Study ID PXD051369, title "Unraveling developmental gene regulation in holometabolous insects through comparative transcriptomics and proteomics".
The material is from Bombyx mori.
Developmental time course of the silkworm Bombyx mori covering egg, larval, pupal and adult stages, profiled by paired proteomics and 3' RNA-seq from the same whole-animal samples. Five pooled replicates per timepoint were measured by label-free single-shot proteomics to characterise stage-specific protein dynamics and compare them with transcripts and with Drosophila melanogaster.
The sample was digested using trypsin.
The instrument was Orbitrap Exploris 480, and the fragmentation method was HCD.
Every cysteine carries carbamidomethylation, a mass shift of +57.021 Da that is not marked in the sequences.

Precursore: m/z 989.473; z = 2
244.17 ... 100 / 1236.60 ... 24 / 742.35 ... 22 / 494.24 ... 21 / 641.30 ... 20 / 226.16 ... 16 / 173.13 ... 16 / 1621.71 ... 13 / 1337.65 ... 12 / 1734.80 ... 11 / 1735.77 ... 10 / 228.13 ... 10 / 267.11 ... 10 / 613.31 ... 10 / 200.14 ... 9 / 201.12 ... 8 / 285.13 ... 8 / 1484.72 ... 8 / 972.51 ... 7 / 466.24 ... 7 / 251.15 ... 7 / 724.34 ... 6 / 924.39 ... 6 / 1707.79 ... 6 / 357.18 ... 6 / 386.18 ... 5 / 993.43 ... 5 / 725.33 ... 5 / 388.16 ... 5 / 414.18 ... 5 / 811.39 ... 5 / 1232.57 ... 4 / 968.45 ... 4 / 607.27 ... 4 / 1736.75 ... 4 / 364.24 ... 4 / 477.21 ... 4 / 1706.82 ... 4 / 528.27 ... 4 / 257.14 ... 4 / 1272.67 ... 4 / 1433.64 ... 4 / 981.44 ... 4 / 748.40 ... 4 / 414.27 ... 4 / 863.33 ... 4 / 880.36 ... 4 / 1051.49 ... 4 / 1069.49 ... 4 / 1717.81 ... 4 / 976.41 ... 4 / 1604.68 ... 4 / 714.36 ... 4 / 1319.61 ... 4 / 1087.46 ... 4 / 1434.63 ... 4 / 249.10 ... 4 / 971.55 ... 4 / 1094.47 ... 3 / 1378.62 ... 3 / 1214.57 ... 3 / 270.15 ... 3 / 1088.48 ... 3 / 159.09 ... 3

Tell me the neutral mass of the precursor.
Using (m/z − 1.00728) × 2, the mass is 1976.931 Da.

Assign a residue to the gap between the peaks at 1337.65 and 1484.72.
The match is phenylalanine (F): gap 147.07, residue mass 147.07.

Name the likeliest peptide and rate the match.
NLEHFTPETYSNMGIPK, almost certain, 99%

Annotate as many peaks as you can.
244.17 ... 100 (y2) / 1236.60 ... 24 (y11) / 742.35 ... 22 (b6) / 494.24 ... 21 (b4) / 641.30 ... 20 (b5) / 226.16 ... 16 (y2-H2O) / 173.13 ... 16 (n/a) / 1621.71 ... 13 (b14) / 1337.65 ... 12 (y12) / 1734.80 ... 11 (b15) / 1735.77 ... 10 (n/a) / 228.13 ... 10 (b2) / 267.11 ... 10 (EH internal) / 613.31 ... 10 (a5) / 200.14 ... 9 (a2) / 201.12 ... 8 (n/a) / 285.13 ... 8 (n/a) / 1484.72 ... 8 (y13) / 972.51 ... 7 (n/a) / 466.24 ... 7 (a4) / 251.15 ... 7 (n/a) / 724.34 ... 6 (b6-H2O) / 924.39 ... 6 (n/a) / 1707.79 ... 6 (n/a) / 357.18 ... 6 (b3) / 386.18 ... 5 (HFT internal) / 993.43 ... 5 (n/a) / 725.33 ... 5 (b6-NH3) / 388.16 ... 5 (n/a) / 414.18 ... 5 (EHF internal) / 811.39 ... 5 (y14++) / 1232.57 ... 4 (b10) / 968.45 ... 4 (b8) / 607.27 ... 4 (n/a) / 1736.75 ... 4 (n/a) / 364.24 ... 4 (n/a) / 477.21 ... 4 (b4-NH3) / 1706.82 ... 4 (n/a) / 528.27 ... 4 (n/a) / 257.14 ... 4 (n/a) / 1272.67 ... 4 (n/a) / 1433.64 ... 4 (b12) / 981.44 ... 4 (n/a) / 748.40 ... 4 (n/a) / 414.27 ... 4 (y4) / 863.33 ... 4 (n/a) / 880.36 ... 4 (n/a) / 1051.49 ... 4 (b9-H2O) / 1069.49 ... 4 (b9) / 1717.81 ... 4 (n/a) / 976.41 ... 4 (n/a) / 1604.68 ... 4 (b14-NH3) / 714.36 ... 4 (a6) / 1319.61 ... 4 (b11) / 1087.46 ... 4 (n/a) / 1434.63 ... 4 (n/a) / 249.10 ... 4 (EH-H2O internal) / 971.55 ... 4 (n/a) / 1094.47 ... 3 (n/a) / 1378.62 ... 3 (n/a) / 1214.57 ... 3 (b10-H2O) / 270.15 ... 3 (n/a) / 1088.48 ... 3 (n/a) / 159.09 ... 3 (n/a)